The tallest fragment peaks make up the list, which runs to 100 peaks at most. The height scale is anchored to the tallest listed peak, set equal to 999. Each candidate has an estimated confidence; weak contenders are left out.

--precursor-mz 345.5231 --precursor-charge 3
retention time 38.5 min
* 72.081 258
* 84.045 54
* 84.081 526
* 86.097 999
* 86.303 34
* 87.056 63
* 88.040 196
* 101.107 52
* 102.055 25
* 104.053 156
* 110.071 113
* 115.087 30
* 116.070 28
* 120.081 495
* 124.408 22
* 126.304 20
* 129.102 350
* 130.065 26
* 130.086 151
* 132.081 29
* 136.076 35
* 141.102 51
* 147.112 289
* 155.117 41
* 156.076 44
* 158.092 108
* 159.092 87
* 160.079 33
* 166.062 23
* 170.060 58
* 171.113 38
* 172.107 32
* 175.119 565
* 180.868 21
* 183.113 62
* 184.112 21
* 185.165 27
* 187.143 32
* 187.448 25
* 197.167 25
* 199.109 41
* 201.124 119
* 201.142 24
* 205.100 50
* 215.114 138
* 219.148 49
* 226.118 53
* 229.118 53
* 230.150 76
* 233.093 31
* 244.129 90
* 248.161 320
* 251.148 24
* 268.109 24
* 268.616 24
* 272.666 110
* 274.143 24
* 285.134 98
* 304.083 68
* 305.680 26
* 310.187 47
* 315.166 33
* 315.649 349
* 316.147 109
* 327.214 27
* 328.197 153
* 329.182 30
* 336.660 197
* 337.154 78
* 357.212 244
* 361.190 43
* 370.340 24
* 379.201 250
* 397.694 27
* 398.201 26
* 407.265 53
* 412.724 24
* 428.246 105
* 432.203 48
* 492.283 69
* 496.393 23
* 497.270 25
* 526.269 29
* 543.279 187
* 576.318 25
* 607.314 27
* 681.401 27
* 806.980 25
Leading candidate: KDIADLMTK
Probability correct: 99%
Modifications: none | Molecular formula: C44H79N11O15S | Intensity explained: 47% | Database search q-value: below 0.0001 | Order not fixed by the main ion series: K1-D2
Identified fragments: {"84.081": "imm. K-NH3", "86.097": "imm. L/I", "88.040": "imm. D", "101.107": "a1", "104.053": "imm. M", "116.070": "y2-NH3++", "129.102": "y1-H2O", "130.086": "y1-NH3", "147.112": "y1", "226.118": "b2-H2O", "230.150": "y2-H2O", "244.129": "b2", "248.161": "y2", "357.212": "b3", "361.190": "y3-H2O", "379.201": "y3", "428.246": "b4", "492.283": "y4", "543.279": "b5", "607.314": "y5"}

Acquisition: The sample originates from Maribacter sp. MAR_2009_72. Sample conditions: strain: MAR_2009_72 (DSM 29384); material: cells; medium: HaHa_100V with 0.3 g/L casamino acids; treatment: galactose; dose: 2 g/L; time: harvest at OD600 0.25. The sample was digested using trypsin. The fragmentation method was HCD, and the measurements were made on Q Exactive HF.